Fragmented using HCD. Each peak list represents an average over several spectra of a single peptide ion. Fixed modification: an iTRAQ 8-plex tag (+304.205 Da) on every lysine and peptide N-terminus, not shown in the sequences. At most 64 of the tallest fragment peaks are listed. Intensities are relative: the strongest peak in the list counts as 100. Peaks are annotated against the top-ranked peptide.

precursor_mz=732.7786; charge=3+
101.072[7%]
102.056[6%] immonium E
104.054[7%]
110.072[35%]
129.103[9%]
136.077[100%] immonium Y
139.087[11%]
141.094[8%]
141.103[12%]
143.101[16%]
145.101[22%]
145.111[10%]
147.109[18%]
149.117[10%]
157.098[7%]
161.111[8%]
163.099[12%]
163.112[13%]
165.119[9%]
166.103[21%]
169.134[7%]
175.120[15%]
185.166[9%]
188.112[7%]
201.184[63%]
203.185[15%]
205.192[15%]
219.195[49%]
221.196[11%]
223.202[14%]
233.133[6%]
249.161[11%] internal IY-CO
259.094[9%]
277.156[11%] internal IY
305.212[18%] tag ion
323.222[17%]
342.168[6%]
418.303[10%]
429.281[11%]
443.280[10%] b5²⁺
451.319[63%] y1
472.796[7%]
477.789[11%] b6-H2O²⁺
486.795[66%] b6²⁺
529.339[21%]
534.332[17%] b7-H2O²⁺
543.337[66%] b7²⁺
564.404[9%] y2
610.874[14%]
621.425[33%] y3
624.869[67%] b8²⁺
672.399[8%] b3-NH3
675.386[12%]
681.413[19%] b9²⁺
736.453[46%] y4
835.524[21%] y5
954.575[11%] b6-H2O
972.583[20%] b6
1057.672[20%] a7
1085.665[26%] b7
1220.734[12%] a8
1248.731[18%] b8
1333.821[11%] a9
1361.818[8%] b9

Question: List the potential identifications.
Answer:
* ERVPVSIYLVN[Deamidated]GIK	99%